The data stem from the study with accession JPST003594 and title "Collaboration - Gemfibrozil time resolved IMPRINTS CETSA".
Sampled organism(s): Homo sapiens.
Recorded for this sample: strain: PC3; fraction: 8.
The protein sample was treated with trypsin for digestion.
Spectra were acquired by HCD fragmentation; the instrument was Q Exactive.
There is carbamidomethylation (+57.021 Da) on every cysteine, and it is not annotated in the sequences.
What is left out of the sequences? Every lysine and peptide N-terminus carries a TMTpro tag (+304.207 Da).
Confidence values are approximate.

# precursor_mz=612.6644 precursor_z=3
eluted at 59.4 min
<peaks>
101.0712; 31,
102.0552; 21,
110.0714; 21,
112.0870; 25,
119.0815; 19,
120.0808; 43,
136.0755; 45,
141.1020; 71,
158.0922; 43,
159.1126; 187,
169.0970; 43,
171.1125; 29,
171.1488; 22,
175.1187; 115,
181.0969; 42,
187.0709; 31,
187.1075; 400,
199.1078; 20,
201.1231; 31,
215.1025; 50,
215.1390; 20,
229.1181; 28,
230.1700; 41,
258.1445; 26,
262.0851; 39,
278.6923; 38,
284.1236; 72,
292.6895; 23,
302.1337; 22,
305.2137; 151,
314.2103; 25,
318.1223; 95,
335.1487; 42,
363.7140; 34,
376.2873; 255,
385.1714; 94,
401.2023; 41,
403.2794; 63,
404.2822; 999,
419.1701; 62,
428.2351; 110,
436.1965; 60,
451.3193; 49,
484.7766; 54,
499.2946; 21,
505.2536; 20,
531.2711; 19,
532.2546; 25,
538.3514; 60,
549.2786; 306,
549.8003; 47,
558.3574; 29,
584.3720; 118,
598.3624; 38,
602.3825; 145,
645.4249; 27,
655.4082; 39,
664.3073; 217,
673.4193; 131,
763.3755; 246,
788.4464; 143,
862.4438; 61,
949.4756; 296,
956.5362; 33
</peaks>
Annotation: 112.09 [immonium R-NH3]; 158.09 [y1-NH3]; 159.11 [int VS-CO]; 169.10 [int VS-H2O]; 171.11 [int PT-CO]; 175.12 [y1]; 181.10 [int PT-H2O]; 187.07 [int AN[Deamidated]]; 187.11 [int VS]; 199.11 [int PT]; 201.12 [int DL-CO]; 215.10 [int N[Deamidated]V]; 215.14 [int LT]; 229.12 [int DL]; 262.09 [int TC]; 284.12 [int N[Deamidated]VS-H2O]; 302.13 [int N[Deamidated]VS]; 305.21 [cleaved tag]; 318.12 [y2-NH3]; 335.15 [y2]; 376.29 [a1]; 385.17 [int PTAN[Deamidated]]; 401.20 [int N[Deamidated]VSV]; 404.28 [b1]; 419.17 [y3-NH3]; 436.20 [y3]; 531.27 [y4-H2O]; 532.25 [y4-NH3]; 549.28 [y4]; 584.37 [b3-H2O]; 602.38 [b3]; 645.42 [a4]; 655.41 [b4-H2O]; 664.31 [y5]; 673.42 [b4]; 763.38 [y6]; 788.45 [b5]; 862.44 [y7]; 949.48 [y8]; 956.54 [b7-H2O]
Best match: VPTAN[Deamidated]VSVVDLTCR (confidence 0.99)
Modifications: deamidation on N5; Elemental formula: C72[13C]7H135N19[15N]2O26S; Calculated mass: 1834.9783 Da; Precursor mass error: -3.8 ppm; Explained intensity: 83%; Backbone bonds with an ion: 12 of 13; Source protein: Glyceraldehyde-3-phosphate dehydrogenase (GAPDH, P04406); Observed mass: 1834.971 Da; Residues whose order the peaks leave open: P2-T3